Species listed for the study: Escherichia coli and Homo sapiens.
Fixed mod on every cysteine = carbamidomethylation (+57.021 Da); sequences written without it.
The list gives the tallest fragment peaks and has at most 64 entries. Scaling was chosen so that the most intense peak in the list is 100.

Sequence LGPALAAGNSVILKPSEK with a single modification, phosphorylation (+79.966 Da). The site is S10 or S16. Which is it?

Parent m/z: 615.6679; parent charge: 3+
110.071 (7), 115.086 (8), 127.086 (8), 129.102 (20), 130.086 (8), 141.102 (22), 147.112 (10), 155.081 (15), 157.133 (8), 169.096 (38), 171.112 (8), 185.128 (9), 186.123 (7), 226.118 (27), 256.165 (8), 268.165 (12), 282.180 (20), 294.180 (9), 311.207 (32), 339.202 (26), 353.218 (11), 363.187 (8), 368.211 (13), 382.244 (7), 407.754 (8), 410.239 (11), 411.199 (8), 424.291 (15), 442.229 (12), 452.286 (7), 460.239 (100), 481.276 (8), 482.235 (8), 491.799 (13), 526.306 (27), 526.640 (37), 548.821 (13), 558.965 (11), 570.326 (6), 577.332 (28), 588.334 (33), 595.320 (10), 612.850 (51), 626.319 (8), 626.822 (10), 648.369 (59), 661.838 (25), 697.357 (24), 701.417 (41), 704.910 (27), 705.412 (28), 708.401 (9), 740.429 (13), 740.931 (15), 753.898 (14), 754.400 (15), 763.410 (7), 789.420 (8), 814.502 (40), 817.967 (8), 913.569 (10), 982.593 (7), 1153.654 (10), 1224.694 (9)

S10 bears the modification, and the peptide is LGPALAAGNS[Phospho]VILKPSEK. Take y(4) at 460.239, y(6) at 701.417 and y(7) at 814.502: this evidence fits S10 and not S16.

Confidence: almost certain, 99%
Peaks accounted for:
147.112: y(1)
363.187: y(3)
460.239: y(4)
588.334: y(5)
701.417: y(6)
814.502: y(7)
407.754: y(7)²⁺
913.569: y(8)
626.319: y(11)²⁺
661.838: y(12)²⁺
697.357: y(13)²⁺
753.898: y(14)²⁺
789.420: y(15)²⁺
558.965: y(16)³⁺
171.112: b(2)
268.165: b(3)
339.202: b(4)
452.286: b(5)
129.102: y(1)-H2O
130.086: y(1)-NH3
442.229: y(4)-H2O
570.326: y(5)-H2O
982.593: y(9)-H3PO4
491.799: y(9)-H3PO4²⁺
548.821: y(10)-H3PO4²⁺
1153.654: y(11)-H3PO4
577.332: y(11)-H3PO4²⁺
1224.694: y(12)-H3PO4
612.850: y(12)-H3PO4²⁺
648.369: y(13)-H3PO4²⁺
704.910: y(14)-H3PO4²⁺
740.429: y(15)-H3PO4²⁺
311.207: a(4)
424.291: a(5)
127.086: int. GP-CO
141.102: int. PA-CO
155.081: int. GP
157.133: int. AL-CO
169.096: int. PA
185.128: int. AL
226.118: int. GPA
256.165: int. ALA
282.180: int. PAL
353.218: int. PALA
481.276: int. PALAAG
626.822: y(11)²⁺ isotope
705.412: y(14)-H3PO4²⁺ isotope
740.931: y(15)-H3PO4²⁺ isotope
754.400: y(14)²⁺ isotope